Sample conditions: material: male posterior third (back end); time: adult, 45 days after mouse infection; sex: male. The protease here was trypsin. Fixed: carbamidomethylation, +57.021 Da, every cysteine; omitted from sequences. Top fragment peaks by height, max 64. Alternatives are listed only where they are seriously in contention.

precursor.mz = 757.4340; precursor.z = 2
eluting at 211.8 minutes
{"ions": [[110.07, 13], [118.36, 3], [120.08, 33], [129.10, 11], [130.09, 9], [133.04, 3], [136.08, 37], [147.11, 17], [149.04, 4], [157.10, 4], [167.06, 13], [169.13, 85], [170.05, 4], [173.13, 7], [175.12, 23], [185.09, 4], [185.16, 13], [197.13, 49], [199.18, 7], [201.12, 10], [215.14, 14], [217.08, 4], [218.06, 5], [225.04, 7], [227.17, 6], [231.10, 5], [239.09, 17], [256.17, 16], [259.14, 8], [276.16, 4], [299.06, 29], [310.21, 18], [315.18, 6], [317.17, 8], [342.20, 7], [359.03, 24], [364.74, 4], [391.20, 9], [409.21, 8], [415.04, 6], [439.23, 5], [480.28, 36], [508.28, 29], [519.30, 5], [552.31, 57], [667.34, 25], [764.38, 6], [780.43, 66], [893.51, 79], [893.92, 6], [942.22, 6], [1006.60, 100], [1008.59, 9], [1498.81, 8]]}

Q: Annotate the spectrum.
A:
mz,ion
175.12,y1 +R
276.16,y2 +T
439.23,y3 +Y
552.31,y4 +L
667.34,y5 +D
780.43,y6 +L
893.51,y7 +L
1006.60,y8 +L
409.21,b4
508.28,b5 +V
259.14,y2-NH3
391.20,b4-H2O
197.13,a2
480.28,a5
157.10,internal SP-CO
173.13,internal IS-CO
185.09,internal SP
199.18,internal LL-CO
201.12,internal IS
227.17,internal LL
310.21,internal PVL
342.20,internal LLD
136.08,immonium Y

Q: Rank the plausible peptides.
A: [Gln->pyro-Glu]-QISPVLLLDLYTR
Probability correct: 0.99

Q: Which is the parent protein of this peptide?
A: Pentatricopeptide repeat-containing protein (A0A3Q0KQE9), residues 249 to 261 (not unique: other genes encoding it, 1).

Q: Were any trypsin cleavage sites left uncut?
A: The peptide contains none.

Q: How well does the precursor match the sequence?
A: Calculated m/z 757.4349 implies an error of -1.1 ppm.